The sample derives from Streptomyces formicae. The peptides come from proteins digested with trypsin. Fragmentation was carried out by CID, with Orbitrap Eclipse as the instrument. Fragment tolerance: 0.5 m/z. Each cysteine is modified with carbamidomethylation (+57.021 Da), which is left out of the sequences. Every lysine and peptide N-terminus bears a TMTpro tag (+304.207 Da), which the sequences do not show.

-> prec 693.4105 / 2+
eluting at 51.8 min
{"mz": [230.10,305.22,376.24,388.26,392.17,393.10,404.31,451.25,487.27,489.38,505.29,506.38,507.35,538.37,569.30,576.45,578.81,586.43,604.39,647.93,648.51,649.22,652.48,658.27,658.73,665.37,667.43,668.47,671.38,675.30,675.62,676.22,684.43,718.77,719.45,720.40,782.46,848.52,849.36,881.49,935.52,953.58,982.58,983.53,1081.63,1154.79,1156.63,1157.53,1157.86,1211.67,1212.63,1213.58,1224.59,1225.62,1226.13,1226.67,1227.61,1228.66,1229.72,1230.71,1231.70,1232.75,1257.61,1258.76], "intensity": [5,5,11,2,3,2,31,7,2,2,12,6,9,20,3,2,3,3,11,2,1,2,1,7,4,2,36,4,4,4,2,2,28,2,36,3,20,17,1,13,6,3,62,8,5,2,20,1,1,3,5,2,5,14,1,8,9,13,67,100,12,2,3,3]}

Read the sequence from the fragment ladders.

The uncharged mass of the precursor at m/z 693.4105 (2+) is 1384.806 Da.

For the y series, read from the C-terminus and start from water plus a proton (19.018):
y1 451.25: +432.23 = K(+304.21)
y2 538.37: +87.12 = S
y3 667.43: +129.06 = E
y4 782.46: +115.03 = D
y5 881.49: +99.03 = V
y6 982.58: +101.09 = T
Delta mass, final y ion to intact peptide (MH+): 403.23 = V with the terminal +304.21

For the b series, read from the N-terminus and start from a proton (1.007):
b1 404.31: +403.30 = V with the terminal +304.21
b2 505.29: +100.98 = T
b3 604.39: +99.10 = V
b4 719.45: +115.06 = D
b5 848.52: +129.07 = E
b6 935.52: +87.00 = S
From the last b ion to the whole peptide (MH+ - H2O): 432.28 = K(+304.21)

Sequence matched: VTVDESK (theoretical mass 1384.806 Da).

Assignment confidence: 99%
Ion assignments: y6 982.58; b4 719.45; y3 667.43; b1 404.31; precursor-H2O^2+ 684.43; y2 538.37; y4 782.46; b5 848.52; y5 881.49; b2 505.29; a1 376.24; b3 604.39; y6 13C 983.53; y1 451.25; b6 935.52; y3 13C 668.47; b3-H2O 586.43; b4 13C 720.40; a3 576.45; b5 13C 849.36